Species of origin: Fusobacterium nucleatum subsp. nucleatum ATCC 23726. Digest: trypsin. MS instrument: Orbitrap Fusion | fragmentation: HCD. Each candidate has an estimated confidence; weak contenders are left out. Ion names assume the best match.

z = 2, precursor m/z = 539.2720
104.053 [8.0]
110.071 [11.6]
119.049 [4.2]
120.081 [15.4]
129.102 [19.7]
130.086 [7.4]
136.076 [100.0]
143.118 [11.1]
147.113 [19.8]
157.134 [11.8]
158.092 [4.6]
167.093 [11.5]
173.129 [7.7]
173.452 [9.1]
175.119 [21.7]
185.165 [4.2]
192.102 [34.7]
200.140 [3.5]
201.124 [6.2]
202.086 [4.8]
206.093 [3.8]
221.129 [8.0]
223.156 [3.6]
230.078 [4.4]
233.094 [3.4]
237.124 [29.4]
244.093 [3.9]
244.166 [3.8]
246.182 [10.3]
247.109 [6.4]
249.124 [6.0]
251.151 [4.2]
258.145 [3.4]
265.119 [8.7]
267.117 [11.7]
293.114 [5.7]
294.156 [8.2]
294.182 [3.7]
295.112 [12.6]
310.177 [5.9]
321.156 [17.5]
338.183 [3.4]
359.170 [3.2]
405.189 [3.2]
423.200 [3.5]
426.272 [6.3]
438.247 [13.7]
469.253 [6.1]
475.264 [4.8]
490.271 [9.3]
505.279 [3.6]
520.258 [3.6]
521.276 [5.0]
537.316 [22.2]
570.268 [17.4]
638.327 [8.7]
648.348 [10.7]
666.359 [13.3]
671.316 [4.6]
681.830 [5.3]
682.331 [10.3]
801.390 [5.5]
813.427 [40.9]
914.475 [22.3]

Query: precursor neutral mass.
The m/z less the proton mass (1.00728), all multiplied by 2, is 1076.529 Da.

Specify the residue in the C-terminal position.
Lysine (K).

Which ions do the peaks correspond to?
imm(H): 110.071
imm(F): 120.081
y1-18: 129.102
y1-17: 130.086
imm(Y): 136.076
y1: 147.113
int(TF-28): 221.129
a2: 237.124
y2: 244.166
b2-18: 247.109
int(TF): 249.124
b2: 265.119
int(VH(cam)): 294.156
int(EVH(cam)-18): 405.189
int(EVH(cam)): 423.200
y3: 438.247
y4: 537.316
int(FEVH(cam)): 570.268
y5-18: 648.348
y5: 666.359
y6: 813.427
y7: 914.475

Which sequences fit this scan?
{"YTFEVH(cam)PK": 0.90}

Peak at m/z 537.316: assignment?
The peak at m/z 537.316 is y4: the last 4 residues (VHPK), charge 1+.

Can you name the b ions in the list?
b2.

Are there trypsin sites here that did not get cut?
There are none.

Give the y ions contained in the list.
y1, y2, y3, y4, y5, y6 and y7.